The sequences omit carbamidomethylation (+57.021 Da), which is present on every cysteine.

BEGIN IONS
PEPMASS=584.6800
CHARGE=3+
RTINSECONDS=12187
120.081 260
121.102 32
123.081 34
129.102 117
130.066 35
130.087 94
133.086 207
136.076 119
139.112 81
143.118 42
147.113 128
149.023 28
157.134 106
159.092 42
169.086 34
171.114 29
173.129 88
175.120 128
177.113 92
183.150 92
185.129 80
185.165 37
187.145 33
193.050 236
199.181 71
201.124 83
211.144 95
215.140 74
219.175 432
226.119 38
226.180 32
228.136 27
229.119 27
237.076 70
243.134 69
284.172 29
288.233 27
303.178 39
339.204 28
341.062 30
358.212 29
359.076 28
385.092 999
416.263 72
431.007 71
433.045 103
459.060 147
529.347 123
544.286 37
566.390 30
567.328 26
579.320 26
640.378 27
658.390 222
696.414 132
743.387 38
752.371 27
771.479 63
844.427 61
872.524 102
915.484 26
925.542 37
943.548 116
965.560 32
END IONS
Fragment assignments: 175.120 is y1 | 303.178 is y2 | 416.263 is y3 | 529.347 is y4 | 658.390 is y5 | 771.479 is y6 | 872.524 is y7 | 943.548 is y8 | 211.144 is b2 | 358.212 is b3 | 696.414 is b6 | 640.378 is y5-H2O | 925.542 is y8-H2O | 183.150 is a2 | 339.204 is internal-PQI | 120.081 is imm(F)
Leading candidate: PLFPQILATIELLQR
Assignment confidence: 90%
Precursor mass error: -9.3 ppm
Matched intensity: 26%
Backbone bonds with an ion: 11 of 14
Protein's organism: Homo sapiens
Order taken from the database: P1-L2, P4-I6

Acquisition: The sample was prepared from Homo sapiens. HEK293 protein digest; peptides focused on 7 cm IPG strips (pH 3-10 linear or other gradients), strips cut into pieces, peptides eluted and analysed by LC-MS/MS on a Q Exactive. Sample conditions: run type: fraction series; strain: HEK293; material: cells; dose: 250 µg peptide; fraction: 06. Cleavage enzyme: trypsin. Fragment ions were generated by HCD.